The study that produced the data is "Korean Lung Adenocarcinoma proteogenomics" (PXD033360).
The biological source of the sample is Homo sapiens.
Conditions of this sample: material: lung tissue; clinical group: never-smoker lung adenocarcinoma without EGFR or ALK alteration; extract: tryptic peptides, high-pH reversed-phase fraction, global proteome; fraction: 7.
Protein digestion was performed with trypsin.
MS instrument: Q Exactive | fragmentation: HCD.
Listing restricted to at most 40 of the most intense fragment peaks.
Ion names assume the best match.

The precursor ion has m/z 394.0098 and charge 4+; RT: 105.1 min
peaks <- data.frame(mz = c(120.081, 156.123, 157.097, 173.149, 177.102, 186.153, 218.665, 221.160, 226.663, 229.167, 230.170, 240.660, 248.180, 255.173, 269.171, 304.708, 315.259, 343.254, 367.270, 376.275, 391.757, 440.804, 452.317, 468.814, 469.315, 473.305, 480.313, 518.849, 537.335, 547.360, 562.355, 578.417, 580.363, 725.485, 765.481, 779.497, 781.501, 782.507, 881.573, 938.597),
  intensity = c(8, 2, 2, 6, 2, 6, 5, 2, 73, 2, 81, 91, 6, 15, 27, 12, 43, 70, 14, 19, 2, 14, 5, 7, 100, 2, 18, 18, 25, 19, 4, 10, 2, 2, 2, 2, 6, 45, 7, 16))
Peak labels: 120.081 -> imm(F); 157.097 -> int GV; 230.170 -> intact tag; 240.660 -> b2++; 269.171 -> b3++; 315.259 -> a1; 343.254 -> b1; 367.270 -> y2++; 376.275 -> y1; 440.804 -> y3++; 452.317 -> a2; 469.315 -> y4++; 480.313 -> b2; 518.849 -> y5++; 537.335 -> b3; 547.360 -> y6++; 562.355 -> int GFK[TMT6plex]
Match: [TMT6plex]-IHGVGFK[TMT6plex]K[TMT6plex] - very strong, 99%
Calculated monoisotopic mass: 1572.0120 Da | Precursor error: -1.2 ppm | Intensity explained: 70% | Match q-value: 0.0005 | Protein match: Large ribosomal subunit protein eL31 (RPL31, P62899) | Residues: 33-40 | Taxon: Homo sapiens